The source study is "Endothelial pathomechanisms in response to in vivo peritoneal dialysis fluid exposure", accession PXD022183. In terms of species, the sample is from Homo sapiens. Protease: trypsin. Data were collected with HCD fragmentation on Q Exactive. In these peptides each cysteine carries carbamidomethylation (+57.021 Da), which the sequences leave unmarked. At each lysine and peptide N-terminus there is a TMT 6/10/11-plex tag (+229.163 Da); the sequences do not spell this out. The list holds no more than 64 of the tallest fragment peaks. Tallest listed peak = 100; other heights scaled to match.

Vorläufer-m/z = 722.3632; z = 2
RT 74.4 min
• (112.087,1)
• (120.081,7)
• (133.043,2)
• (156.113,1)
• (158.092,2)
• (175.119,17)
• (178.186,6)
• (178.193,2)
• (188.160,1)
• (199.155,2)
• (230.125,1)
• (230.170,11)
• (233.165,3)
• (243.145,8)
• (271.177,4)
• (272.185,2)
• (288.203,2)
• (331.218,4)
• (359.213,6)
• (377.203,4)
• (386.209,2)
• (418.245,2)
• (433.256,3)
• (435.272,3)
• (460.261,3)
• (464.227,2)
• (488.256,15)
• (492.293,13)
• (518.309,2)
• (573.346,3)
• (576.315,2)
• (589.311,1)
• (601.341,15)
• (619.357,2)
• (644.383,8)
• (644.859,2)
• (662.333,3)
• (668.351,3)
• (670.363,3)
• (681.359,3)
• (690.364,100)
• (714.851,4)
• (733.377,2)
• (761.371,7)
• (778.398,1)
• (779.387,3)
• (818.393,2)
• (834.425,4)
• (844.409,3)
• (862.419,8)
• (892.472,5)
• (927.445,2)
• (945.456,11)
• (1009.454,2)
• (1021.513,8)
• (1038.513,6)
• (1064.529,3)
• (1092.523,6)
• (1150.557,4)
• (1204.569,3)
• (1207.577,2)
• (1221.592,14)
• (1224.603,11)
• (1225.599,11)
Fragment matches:
175.119 → y1 +R
288.203 → y2 +I
435.272 → y3 +F
359.213 → b1 +E
488.256 → b2 +E
601.341 → b3 +L
761.371 → b4 +C
862.419 → b5 +T
1009.454 → b6 +M[Oxidation]
158.092 → y1-NH3
271.177 → y2-NH3
418.245 → y3-NH3
518.309 → y4-CH4SO
619.357 → y5-CH4SO
779.387 → y6-CH4SO
892.472 → y7-CH4SO
1021.513 → y8-CH4SO
844.409 → b5-H2O
945.456 → b6-CH4SO
1092.523 → b7-CH4SO
331.218 → a1
460.261 → a2
573.346 → a3
733.377 → a4
834.425 → a5
690.364 → p-CH4SO++
112.087 → imm R-NH3
120.081 → imm F
133.043 → imm C(cam)
230.170 → tag ion
Candidate sequences:
1. EELCTM[Oxidation]FIR, probability 99%
Elemental formula: C59[13C]4H103N14[15N]O19S2
Theoretical neutral mass: 1442.7101 Da
Intensity explained: 65%
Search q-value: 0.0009
From protein: Apolipoprotein B-100 (APOB, P04114)
Taxon: Homo sapiens